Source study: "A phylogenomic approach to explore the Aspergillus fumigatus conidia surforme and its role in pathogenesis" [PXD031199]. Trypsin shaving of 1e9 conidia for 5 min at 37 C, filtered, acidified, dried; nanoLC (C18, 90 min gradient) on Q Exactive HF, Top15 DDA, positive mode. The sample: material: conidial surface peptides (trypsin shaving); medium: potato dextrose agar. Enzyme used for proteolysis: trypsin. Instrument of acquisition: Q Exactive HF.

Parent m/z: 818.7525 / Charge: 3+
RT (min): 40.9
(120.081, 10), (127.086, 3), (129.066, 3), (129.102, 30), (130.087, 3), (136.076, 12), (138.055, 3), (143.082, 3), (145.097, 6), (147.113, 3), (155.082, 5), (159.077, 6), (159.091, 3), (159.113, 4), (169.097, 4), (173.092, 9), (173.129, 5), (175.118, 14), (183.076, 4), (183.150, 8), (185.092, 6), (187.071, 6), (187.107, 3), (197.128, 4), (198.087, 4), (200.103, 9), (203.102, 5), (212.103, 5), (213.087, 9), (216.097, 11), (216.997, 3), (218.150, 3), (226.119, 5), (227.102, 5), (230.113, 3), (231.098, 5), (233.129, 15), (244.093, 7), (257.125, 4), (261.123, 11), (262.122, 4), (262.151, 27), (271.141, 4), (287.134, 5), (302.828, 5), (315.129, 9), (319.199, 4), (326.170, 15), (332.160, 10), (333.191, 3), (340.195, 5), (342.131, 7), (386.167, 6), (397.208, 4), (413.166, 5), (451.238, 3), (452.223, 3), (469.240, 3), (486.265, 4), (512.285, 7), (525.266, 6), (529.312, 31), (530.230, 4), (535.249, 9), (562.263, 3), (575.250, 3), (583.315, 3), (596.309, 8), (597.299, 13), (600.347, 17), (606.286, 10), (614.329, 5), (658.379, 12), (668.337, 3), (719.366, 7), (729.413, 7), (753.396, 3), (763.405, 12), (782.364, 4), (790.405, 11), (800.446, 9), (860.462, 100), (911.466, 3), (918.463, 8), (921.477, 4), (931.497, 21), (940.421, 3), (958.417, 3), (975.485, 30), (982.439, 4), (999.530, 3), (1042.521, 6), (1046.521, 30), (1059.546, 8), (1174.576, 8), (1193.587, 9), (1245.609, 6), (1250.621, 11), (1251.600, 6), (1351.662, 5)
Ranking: {"QTKQQPLDAQAADQAPYAPVSAR": "firm, 99%"}
Theoretical neutral mass: 2453.2299 Da; Error: +2.3 ppm; Neutral mass: 2453.236 Da; Stretches of unproven order: Q1-T2, K3-Q4, P6-A11, P19-V20, S21-A22
Identified fragments: 175.118 [y1], 333.191 [y3], 529.312 [y5], 600.347 [y6], 763.405 [y7], 860.462 [y8], 931.497 [y9], 1059.546 [y10], 1174.576 [y11], 1245.609 [y12], 230.113 [b2], 486.265 [b4], 614.329 [b5], 512.285 [y5-NH3], 583.315 [y6-NH3], 1042.521 [y10-NH3], 212.103 [b2-H2O], 213.087 [b2-NH3], 340.195 [b3-H2O], 469.240 [b4-NH3], 596.309 [b5-H2O], 597.299 [b5-NH3], 921.477 [b8-H2O], 271.141 [internal AQA], 315.129 [internal DAQ], 326.170 [internal PLD], 332.160 [internal APY], 386.167 [internal DAQA], 397.208 [internal PLDA], 525.266 [internal PLDAQ], 136.076 [imm. Y]
Probably mixed in: TANTGFAGGAALAGTDSR, charge 2, m/z 819.40; its peaks: 173.092 [b2], 262.151 [y2], 287.134 [b3], 535.249 [y5], 606.286 [y6], 719.366 [y7], 790.405 [y8], 918.463 [y10], 975.485 [y11], 1046.521 [y12], 1193.587 [y13], 1351.662 [y15]